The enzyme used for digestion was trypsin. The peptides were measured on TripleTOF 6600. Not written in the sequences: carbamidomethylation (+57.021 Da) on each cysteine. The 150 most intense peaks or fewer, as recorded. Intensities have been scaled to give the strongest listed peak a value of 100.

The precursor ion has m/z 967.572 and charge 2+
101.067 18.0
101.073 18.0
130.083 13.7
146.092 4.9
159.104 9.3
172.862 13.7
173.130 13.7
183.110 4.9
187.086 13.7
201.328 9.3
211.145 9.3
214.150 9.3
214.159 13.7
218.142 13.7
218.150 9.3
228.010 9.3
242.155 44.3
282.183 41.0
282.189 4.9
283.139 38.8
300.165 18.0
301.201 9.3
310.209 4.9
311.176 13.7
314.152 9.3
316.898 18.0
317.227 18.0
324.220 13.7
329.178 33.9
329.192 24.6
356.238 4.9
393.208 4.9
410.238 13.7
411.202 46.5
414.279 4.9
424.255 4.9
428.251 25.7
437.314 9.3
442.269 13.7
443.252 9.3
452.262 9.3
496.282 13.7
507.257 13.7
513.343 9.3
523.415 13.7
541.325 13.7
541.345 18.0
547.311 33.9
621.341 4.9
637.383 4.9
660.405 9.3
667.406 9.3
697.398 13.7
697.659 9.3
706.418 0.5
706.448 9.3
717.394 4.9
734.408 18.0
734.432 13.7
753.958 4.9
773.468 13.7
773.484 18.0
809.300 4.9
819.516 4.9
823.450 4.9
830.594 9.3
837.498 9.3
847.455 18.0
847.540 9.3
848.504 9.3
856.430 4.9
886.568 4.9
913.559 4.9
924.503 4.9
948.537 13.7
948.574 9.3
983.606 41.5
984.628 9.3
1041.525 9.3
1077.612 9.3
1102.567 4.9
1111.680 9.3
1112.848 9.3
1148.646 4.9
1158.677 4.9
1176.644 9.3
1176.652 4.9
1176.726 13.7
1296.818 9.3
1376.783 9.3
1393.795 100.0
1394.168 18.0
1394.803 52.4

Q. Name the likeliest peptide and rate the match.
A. {"VSIQLPGQQPLLITEVAK": "almost certain"}

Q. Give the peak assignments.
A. Imm-Q at 101.073 | y1-NH3 at 130.083 | y2 at 218.150 | b3-H2O at 282.183 | internal PGQ at 283.139 | internal SIQ-H2O at 311.176 | internal GQQ at 314.152 | y3 at 317.227 | internal SIQ at 329.178 | b4-H2O at 410.238 | internal PGQQ at 411.202 | b4 at 428.251 | internal PLLI at 437.314 | internal SIQL at 442.269 | internal ITEV at 443.252 | a5 at 513.343 | b5 at 541.325 | y5 at 547.311 | b6-NH3 at 621.341 | y6 at 660.405 | internal PLLITE at 667.406 | y13++ at 697.398 | y14++ at 753.958 | y7 at 773.484 | b8 at 823.450 | y8 at 886.568 | y9 at 983.606 | y10 at 1111.680 | y13-NH3 at 1376.783 | y13 at 1393.795 | y13 M+1 at 1394.803

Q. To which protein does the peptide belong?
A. Fibronectin type III-like domain-containing protein (VitviT2T_011562, A0ABY9CCL1), residues 513 to 530 (other genes whose proteins hold it: 1).